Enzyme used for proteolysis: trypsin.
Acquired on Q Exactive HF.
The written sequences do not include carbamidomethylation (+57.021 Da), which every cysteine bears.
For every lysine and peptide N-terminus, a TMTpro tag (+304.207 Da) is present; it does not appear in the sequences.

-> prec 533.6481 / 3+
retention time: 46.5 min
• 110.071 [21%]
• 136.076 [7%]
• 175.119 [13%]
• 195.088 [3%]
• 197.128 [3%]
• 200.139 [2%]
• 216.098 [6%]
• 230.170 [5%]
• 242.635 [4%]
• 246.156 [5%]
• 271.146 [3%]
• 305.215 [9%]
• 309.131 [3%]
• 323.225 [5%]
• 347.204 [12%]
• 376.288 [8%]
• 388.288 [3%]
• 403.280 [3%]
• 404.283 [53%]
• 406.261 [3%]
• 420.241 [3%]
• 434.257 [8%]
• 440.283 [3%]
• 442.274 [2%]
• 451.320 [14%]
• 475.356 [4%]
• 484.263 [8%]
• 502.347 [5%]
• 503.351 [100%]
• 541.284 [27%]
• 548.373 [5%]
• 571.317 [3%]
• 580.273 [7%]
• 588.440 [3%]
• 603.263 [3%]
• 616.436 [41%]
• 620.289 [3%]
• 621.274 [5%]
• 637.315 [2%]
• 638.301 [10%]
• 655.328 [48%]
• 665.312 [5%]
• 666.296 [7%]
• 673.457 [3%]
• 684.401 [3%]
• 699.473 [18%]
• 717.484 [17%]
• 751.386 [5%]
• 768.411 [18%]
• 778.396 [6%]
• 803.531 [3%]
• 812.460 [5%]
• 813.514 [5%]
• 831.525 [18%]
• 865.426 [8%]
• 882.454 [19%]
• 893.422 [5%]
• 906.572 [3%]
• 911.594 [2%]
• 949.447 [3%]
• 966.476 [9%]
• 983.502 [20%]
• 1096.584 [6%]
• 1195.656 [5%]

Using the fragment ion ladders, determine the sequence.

The precursor at m/z 533.6481, charge 3+, has a neutral mass of 1597.922 Da.

y ladder, read from the C-terminal end, beginning with water plus a proton (19.018):
y1 175.119: +156.101 = R
y2 246.156: +71.037 = A
y3 347.204: +101.048 = T
y4 484.263: +137.059 = H
y5 541.284: +57.021 = G
y6 655.328: +114.044 = N
y7 768.411: +113.083 = L/I
y8 882.454: +114.043 = N
y9 983.502: +101.048 = T
y10 1096.584: +113.082 = L/I
y11 1195.656: +99.072 = V
MH+ minus the last y ion: 403.27 = V with the terminal +304.21

From a start of one proton (1.007), the b ions read from the N-terminal end:
b1 404.283: +403.276 = V with the terminal +304.21
b2 503.351: +99.068 = V
b3 616.436: +113.085 = L/I
b4 717.484: +101.048 = T
b5 831.525: +114.041 = N

So the match is VVITNLNGHTAR, and its mass works out to 1597.922 Da. The steps do not tell L from I, so the letters chosen there are not shown by the ladders.

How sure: 0.99
Peak labels: 175.119 is y1 +R | 246.156 is y2 +A | 347.204 is y3 +T | 484.263 is y4 +H | 242.635 is y4^2 | 541.284 is y5 +G | 271.146 is y5^2 | 655.328 is y6 +N | 768.411 is y7 +L | 882.454 is y8 +N | 983.502 is y9 +T | 1096.584 is y10 +I | 1195.656 is y11 +V | 404.283 is b1 +V | 503.351 is b2 +V | 616.436 is b3 +I | 717.484 is b4 +T | 831.525 is b5 +N | 637.315 is y6-H2O | 638.301 is y6-NH3 | 751.386 is y7-NH3 | 865.426 is y8-NH3 | 966.476 is y9-NH3 | 699.473 is b4-H2O | 813.514 is b5-H2O | 376.288 is a1 | 475.356 is a2 | 588.440 is a3 | 803.531 is a5 | 195.088 is int. GH | 216.098 is int. TN | 309.131 is int. NGH | 110.071 is Imm-H | 305.215 is whole tag